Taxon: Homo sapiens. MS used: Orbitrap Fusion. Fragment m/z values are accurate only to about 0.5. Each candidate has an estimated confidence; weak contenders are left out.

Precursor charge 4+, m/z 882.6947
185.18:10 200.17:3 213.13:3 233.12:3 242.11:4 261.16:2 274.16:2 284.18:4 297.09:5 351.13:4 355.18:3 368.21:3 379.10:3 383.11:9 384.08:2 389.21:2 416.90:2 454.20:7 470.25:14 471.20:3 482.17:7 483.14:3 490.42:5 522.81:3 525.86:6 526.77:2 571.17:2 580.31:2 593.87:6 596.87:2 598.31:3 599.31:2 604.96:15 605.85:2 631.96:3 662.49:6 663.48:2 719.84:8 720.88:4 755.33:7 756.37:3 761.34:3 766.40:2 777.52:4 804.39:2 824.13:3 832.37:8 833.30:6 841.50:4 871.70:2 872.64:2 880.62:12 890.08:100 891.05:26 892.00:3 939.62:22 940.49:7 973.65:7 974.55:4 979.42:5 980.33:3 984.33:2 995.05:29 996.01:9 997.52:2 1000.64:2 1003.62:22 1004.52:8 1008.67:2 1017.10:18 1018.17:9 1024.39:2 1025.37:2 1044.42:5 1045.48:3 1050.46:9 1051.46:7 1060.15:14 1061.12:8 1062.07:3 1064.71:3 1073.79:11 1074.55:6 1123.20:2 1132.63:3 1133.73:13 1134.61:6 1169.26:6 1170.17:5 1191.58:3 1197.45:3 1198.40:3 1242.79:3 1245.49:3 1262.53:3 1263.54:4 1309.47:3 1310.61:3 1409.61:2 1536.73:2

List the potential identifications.
VLPAQATEYAFAFIQVPQDDDAR(+10.01)TDAVDSVVR(+10.01) (secure, 99%)

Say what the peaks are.
mz,ion
284.18,y2
383.11,y3
470.25,y4
755.33,y7
604.96,y11++
890.08,y16++
939.62,y17++
1003.62,y18++
1060.15,y19++
1133.73,y20++
1169.26,y21++
1242.79,y22++
1073.79,y29+++
213.13,b2
580.31,b6
1044.42,b10
1262.53,b12
1409.61,b13
185.18,y1 or a2
384.08,y3 13C
471.20,y4 13C
756.37,y7 13C